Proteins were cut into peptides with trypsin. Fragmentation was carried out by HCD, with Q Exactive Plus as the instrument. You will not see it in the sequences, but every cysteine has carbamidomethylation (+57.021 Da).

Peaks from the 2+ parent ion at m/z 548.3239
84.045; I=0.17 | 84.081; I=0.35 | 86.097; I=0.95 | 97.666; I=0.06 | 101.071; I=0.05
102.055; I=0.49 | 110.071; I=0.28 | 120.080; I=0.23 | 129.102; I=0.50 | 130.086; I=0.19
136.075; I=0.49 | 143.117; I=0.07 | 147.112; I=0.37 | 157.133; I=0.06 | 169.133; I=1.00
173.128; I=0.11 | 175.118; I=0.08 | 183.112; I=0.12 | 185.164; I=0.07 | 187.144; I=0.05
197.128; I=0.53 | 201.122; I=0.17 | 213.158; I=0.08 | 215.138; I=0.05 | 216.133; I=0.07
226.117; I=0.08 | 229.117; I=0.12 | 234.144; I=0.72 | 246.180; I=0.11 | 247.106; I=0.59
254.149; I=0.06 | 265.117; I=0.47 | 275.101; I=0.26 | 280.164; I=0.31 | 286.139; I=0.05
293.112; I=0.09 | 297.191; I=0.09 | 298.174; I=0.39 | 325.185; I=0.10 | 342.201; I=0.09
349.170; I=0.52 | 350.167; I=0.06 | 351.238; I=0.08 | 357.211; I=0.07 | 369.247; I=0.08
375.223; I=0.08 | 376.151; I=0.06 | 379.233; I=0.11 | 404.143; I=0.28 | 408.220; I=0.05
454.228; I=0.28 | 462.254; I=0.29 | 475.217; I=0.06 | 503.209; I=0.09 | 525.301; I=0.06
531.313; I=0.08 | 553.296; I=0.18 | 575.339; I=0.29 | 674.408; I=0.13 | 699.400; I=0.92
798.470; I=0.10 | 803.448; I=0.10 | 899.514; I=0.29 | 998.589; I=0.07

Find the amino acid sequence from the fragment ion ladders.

Since the precursor at m/z 548.3239 has charge 2+, its neutral mass is 1094.633 Da.

With water plus a proton (19.018) as the starting point, the y ladder from the C-terminus reads:
y1 147.112: +128.094 = K
y2 246.180: +99.068 = V
y3 375.223: +129.043 = E
y? 531.313: +156.090 = maybe R, or G + V; order not shown
y? 699.400: +168.087 = maybe A + P; order not shown
y? 798.470: +99.070 = V
y? 899.514: +101.044 = T
y? 998.589: +99.075 = V
The last y ion falls 97.05 short of MH+, which corresponds to P

b-ion series, N-terminus onward, starting at 1.007 (a proton):
b2 197.128: +196.121 = maybe P + V; order not shown
b3 298.174: +101.046 = T

So far the sequence reads PVTV[gap 168.087][gap 156.090]EVK, with masses in place of the unread parts.

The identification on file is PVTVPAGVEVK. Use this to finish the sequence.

168.087 Da is PA, whose residues add up to 168.090.
156.090 Da is GV, whose residues add up to 156.090.
Its calculated mass is 1094.634 Da, and the precursor gives 1094.633.

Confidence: near certain
Ion assignments: 84.045 (imm. E-H2O) | 84.081 (imm. K-NH3) | 102.055 (imm. E) | 129.102 (y1-H2O+) | 130.086 (y1-NH3+) | 147.112 (y1+) | 169.133 (a2+) | 197.128 (b2+) | 226.117 (internal-PAG) | 246.180 (y2+) | 280.164 (b3-H2O+) | 286.139 (internal-GVE) | 298.174 (b3+) | 325.185 (internal-VPAG) | 357.211 (y3-H2O+) | 375.223 (y3+) | 379.233 (b4-H2O+) | 454.228 (internal-PAGVE) | 531.313 (y5+) | 553.296 (internal-PAGVEV) | 699.400 (y7+) | 798.470 (y8+) | 899.514 (y9+) | 998.589 (y10+)